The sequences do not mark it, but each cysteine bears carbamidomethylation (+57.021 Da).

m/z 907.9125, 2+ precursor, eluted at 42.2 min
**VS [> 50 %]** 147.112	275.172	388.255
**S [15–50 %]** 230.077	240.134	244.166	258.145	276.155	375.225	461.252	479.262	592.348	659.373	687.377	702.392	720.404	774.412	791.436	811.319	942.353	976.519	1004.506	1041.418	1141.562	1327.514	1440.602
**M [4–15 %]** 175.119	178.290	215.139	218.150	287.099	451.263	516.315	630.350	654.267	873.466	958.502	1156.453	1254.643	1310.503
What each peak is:
147.112,y1
276.155,y2
375.225,y3
659.373,y6
873.466,y8
1004.506,y9
1141.562,y10
1254.643,y11
230.077,b2
287.099,b3
811.319,b7
942.353,b8
1041.418,b9
1156.453,b10
1327.514,b12
1440.602,b13
258.145,y2-H2O
1310.503,b12-NH3
Peptide call: NDGNCIHMVDNGIVEK (99%)
Modifications: only the fixed ones
Precursor error: +1.0 ppm
Bond coverage: 12 of 15
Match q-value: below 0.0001
Organism: Zalophus californianus
Observed mass: 1813.810 Da
Order not shown by the fragments: N1-D2, N4-C5, N11-G12

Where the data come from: The sample was sourced from Zalophus californianus. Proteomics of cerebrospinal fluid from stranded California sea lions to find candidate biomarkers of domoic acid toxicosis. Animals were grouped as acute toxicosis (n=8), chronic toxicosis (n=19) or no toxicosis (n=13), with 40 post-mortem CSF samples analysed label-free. Sample conditions: material: cerebrospinal fluid; setting: stranded animals in rehabilitation, collected post-mortem. Protease for the digest: trypsin. Instrument used: Orbitrap Fusion Lumos.